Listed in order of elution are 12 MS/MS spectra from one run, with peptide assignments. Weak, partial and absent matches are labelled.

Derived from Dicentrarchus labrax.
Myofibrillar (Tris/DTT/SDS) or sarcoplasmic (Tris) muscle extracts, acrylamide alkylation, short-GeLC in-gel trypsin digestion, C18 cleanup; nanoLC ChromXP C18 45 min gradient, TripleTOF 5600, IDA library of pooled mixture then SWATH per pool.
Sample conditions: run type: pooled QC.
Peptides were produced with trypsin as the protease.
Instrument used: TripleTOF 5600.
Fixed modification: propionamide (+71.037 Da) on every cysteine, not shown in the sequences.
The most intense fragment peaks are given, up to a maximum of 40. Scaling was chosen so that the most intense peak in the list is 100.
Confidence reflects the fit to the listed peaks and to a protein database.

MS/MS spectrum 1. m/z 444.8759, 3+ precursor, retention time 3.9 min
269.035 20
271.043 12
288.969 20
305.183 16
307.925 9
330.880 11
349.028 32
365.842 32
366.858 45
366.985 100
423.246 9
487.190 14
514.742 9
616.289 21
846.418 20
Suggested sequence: TM(ox)THPTDLDASK (90%)
Modifications: oxidation on M2
Intensity explained: 19%
Bond coverage: 3 of 11
Source protein: Creatine kinase S-type, mitochondrial (ckmt2a, A0A8C4E240)
Residues whose order the peaks leave open: M2-H4, P5-D9, A10-K12
Matched peaks: y3 (305.183); b4 (487.190); y11^2 (616.289); y8 (846.418)

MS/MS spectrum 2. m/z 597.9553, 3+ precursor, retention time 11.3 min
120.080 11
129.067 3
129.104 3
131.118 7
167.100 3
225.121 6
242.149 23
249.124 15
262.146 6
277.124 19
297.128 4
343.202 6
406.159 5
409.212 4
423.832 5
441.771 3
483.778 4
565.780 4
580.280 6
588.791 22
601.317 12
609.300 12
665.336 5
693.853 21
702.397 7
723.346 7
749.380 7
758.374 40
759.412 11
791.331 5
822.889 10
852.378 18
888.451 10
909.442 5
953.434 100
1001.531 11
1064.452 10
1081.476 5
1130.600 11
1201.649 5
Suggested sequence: FEEGQAELEGAQKEAR (99%)
Modifications: none
Intensity explained: 43%
Bond coverage: 10 of 15
Residues whose order the peaks leave open: A11-R16
Matched peaks: imm(F) (120.080); internal GA (129.067); a2 (249.124); b2 (277.124); b3 (406.159); y11^2 (601.317); y12^2 (665.336); y13^2 (693.853); y6 (702.397); y14-H2O^2 (749.380); y14^2 (758.374); y7 (759.412); b7 (791.331); y15^2 (822.889); y8 (888.451); y9 (1001.531); y10 (1130.600)

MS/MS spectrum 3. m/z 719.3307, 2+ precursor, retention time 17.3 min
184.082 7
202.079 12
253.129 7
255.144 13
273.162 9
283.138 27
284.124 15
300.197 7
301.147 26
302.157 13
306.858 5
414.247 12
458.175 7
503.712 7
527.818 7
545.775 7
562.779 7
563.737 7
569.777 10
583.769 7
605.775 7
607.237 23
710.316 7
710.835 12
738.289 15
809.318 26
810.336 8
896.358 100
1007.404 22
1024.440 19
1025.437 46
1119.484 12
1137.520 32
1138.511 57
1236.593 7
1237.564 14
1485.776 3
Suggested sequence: NSVLQSAMSDEEK (90%)
Modifications: none
Intensity explained: 49%
Bond coverage: 5 of 12
Source protein: AMP deaminase (ampd1, A0A8C4IA17)
Residues whose order the peaks leave open: N1-S2, L4-Q5, M8-K13
Matched peaks: b2 (202.079); b3-H2O (283.138); b3-NH3 (284.124); b3 (301.147); y9-H2O^2 (503.712); precursor-H2O^2 (710.316); y6 (738.289); y7 (809.318); y8 (896.358); y9-NH3 (1007.404); y10-H2O (1119.484); y10 (1137.520); y11 (1236.593)

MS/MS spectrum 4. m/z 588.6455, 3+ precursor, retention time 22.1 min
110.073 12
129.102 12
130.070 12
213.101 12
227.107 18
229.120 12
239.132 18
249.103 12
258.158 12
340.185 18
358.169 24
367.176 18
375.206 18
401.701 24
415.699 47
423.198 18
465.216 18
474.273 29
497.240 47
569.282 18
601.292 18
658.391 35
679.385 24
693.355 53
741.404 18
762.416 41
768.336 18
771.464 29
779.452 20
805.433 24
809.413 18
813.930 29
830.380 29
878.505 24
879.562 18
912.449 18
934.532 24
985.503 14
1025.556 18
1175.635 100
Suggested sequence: HQAQIDHYLALVNNK (99%)
Modifications: none
Intensity explained: 45%
Bond coverage: 8 of 14
Source protein: Reticulon (LOC127350257, A0A8P4G919)
Residues whose order the peaks leave open: Q2-Q4, I5-H7, A10-L11
Matched peaks: imm(H) (110.073); y1-H2O (129.102); y4-NH3^2 (229.120); b2-NH3 (249.103); y3-NH3 (358.169); y3 (375.206); b7^2 (415.699); b4 (465.216); y4 (474.273); b8^2 (497.240); y6 (658.391); y13-NH3^2 (741.404); y7 (771.464); y14-NH3^2 (805.433); b14^2 (809.413); y14^2 (813.930); b7 (830.380); y8 (934.532)

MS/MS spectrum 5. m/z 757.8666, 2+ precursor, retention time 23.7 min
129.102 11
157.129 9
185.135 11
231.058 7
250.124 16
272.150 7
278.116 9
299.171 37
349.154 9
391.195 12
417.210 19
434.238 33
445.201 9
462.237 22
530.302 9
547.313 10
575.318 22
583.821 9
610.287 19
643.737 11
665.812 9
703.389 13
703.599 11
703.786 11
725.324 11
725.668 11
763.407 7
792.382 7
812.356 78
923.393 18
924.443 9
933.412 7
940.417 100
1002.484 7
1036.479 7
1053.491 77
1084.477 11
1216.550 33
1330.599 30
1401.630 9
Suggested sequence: LANYIQSDNWYK (99%)
Modifications: none
Intensity explained: 73%
Bond coverage: 8 of 11
Source protein: Nebulin (NEB, A0A8C4F3W3)
Residues whose order the peaks leave open: N9-K12
Matched peaks: y1-H2O (129.102); b3 (299.171); internal NYI (391.195); a4 (434.238); b4-NH3 (445.201); b4 (462.237); b5 (575.318); y4 (610.287); y10^2 (665.812); b6 (703.389); y5 (725.324); y6 (812.356); y7-NH3 (923.393); y7 (940.417); y8-NH3 (1036.479); y8 (1053.491); y9 (1216.550); y10 (1330.599); y11 (1401.630)

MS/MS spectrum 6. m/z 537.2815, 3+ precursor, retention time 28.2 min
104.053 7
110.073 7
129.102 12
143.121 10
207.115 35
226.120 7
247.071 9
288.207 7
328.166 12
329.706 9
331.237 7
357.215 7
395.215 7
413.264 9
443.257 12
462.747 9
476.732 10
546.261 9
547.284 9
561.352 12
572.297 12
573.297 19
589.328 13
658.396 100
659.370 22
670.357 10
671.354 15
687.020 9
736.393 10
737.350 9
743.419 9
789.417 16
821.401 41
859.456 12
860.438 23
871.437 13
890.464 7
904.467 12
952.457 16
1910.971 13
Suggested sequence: FKVTTEDMPMVLAK (90%)
Modifications: none
Intensity explained: 40%
Bond coverage: 5 of 13
Source protein: Nebulin (NEB, A0A8C4F3W3)
Residues whose order the peaks leave open: F1-E6, M10-V11, L12-K14
Matched peaks: imm(M) (104.053); y1-H2O (129.102); y6^2 (329.706); y3 (331.237); y7^2 (395.215); b8^2 (476.732); y5 (561.352); y6 (658.396); b7 (821.401); y8 (904.467); b8 (952.457)

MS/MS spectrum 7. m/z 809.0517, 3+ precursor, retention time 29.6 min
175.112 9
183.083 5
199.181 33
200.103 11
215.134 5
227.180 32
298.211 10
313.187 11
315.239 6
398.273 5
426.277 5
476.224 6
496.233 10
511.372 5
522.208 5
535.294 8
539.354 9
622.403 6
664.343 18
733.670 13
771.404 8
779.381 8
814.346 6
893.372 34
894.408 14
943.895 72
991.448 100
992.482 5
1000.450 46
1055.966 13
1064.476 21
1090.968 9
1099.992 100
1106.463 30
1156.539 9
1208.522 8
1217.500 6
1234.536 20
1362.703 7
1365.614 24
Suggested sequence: ILAQLTGTDFMQDPDDETMKR (99%)
Modifications: none
Intensity explained: 85%
Bond coverage: 14 of 20
Residues whose order the peaks leave open: G7-T8, D9-M11, T18-R21
Matched peaks: a2 (199.181); internal AQ (200.103); b2 (227.180); b3 (298.211); internal LAQ (313.187); b4 (426.277); y8^2 (496.233); y4 (535.294); b5 (539.354); b6-H2O (622.403); y5 (664.343); y6 (779.381); y13^2 (814.346); y15^2 (893.372); y7 (894.408); y16^2 (943.895); y8 (991.448); y17^2 (1000.450); y18-NH3^2 (1055.966); y18^2 (1064.476); y19-H2O^2 (1090.968); y19^2 (1099.992); y9 (1106.463); y20^2 (1156.539); y10-NH3 (1217.500); y10 (1234.536)

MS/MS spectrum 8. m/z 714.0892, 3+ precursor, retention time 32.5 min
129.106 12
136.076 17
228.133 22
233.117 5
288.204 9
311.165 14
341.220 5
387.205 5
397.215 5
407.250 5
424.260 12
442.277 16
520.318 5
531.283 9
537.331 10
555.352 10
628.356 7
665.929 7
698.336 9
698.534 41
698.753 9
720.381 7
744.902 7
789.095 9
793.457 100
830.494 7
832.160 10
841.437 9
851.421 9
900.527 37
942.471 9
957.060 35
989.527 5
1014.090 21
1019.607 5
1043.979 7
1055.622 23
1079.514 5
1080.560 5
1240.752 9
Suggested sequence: INLTIPFTGKPKPVVTWTK (90%)
Modifications: none
Intensity explained: 54%
Bond coverage: 7 of 18
Residues whose order the peaks leave open: T4-I5, P6-T8, G9-K10, P11-K12, P13-K19
Matched peaks: b2 (228.133); b3 (341.220); internal VTW (387.205); b4-H2O (424.260); b5-H2O (537.331); b5 (555.352); y14^2 (793.457); y7 (830.494); b8 (900.527); y17^2 (957.060); y18^2 (1014.090); y9 (1055.622); y11 (1240.752)

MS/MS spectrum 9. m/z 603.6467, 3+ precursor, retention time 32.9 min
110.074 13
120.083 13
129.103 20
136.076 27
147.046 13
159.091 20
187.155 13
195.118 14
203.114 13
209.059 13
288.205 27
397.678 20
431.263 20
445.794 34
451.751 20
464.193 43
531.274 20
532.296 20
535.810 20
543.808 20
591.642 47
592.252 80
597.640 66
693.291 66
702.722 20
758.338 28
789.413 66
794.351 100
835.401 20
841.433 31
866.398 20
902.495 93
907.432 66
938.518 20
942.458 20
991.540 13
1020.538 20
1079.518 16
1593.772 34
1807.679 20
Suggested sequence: VSPYTLGALIAM(ox)YEHK (60%)
Matched peaks: imm(H) (110.074); y1-H2O (129.103); imm(Y) (136.076); y6^2 (397.678); precursor-H2O^3 (597.640); b8 (789.413); y6 (794.351); b9 (902.495); y7 (907.432)

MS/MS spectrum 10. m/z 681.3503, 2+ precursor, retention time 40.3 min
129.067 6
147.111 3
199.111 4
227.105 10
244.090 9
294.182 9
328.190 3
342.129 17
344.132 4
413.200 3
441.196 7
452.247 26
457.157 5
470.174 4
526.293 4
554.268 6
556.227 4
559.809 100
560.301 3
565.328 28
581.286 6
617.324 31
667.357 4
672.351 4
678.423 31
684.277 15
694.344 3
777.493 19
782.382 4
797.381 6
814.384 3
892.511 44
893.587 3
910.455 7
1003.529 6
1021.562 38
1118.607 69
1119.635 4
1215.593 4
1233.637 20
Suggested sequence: GADPEDVILSAFK (99%)
Modifications: none
Intensity explained: 89%
Bond coverage: 10 of 12
Residues whose order the peaks leave open: G1-A2, S10-A11
Matched peaks: b2 (129.067); y1 (147.111); internal PE (227.105); b3 (244.090); y2 (294.182); internal DPE (342.129); internal PEDV (441.196); y4 (452.247); internal DPED (457.157); y10^2 (559.809); y5 (565.328); y11^2 (617.324); precursor-H2O^2 (672.351); y6 (678.423); b7 (684.277); y7 (777.493); b8 (797.381); y8 (892.511); b9 (910.455); y9-H2O (1003.529); y9 (1021.562); y10 (1118.607); b12 (1215.593); y11 (1233.637)

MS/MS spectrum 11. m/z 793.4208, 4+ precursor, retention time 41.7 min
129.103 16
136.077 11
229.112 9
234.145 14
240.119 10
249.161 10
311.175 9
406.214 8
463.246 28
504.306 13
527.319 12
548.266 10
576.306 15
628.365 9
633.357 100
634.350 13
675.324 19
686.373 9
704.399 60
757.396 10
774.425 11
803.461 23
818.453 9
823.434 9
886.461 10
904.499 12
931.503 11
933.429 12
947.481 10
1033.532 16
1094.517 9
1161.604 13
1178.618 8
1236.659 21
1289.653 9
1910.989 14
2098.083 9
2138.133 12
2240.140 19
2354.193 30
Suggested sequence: LYKVEGLTEGAVYQFHVYAANLAGLGTASK (90%)
Modifications: none
Intensity explained: 66%
Bond coverage: 13 of 29
Source protein: Myomesin-2 (myom2b, A0A8P4G035)
Residues whose order the peaks leave open: L1-E5, G6-L7, G10-A11, Y13-V17, A23-L25, G26-A28, S29-K30
Matched peaks: y1-H2O (129.103); imm(Y) (136.077); y2 (234.145); a2 (249.161); y5 (463.246); b5 (633.357); y8-H2O (686.373); y8 (704.399); b7 (803.461); b8 (904.499); y10 (931.503); y18-NH3^2 (947.481); b11 (1161.604); y13 (1236.659); b24-NH3^2 (1289.653); y18 (1910.989); b18 (2098.083); y21 (2138.133); b20 (2240.140); b21 (2354.193)

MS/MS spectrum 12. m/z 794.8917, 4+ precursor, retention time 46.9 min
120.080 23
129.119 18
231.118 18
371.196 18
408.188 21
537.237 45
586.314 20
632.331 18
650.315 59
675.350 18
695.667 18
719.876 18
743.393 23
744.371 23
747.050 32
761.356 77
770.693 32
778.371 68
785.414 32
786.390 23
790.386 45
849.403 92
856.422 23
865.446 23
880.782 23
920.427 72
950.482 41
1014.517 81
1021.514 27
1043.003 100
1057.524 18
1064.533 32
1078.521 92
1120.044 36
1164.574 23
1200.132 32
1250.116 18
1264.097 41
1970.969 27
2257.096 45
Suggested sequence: ADLSRELEEISERLEEAGGATAAQIEM(ox)NK (90%)
Modifications: oxidation on M27
Intensity explained: 67%
Bond coverage: 12 of 28
Residues whose order the peaks leave open: A1-L7, E8-E16, M27-K29
Matched peaks: y3 (408.188); y4 (537.237); y5 (650.315); b19^3 (695.667); y6-NH3 (761.356); y6 (778.371); b7 (785.414); precursor-H2O^4 (790.386); y7 (849.403); b25^3 (880.782); b16^2 (950.482); b18^2 (1014.517); y9 (1021.514); b19^2 (1043.003); b20^2 (1078.521); b21-H2O^2 (1120.044); b22^2 (1164.574); b24^2 (1264.097); b17 (1970.969); b21 (2257.096)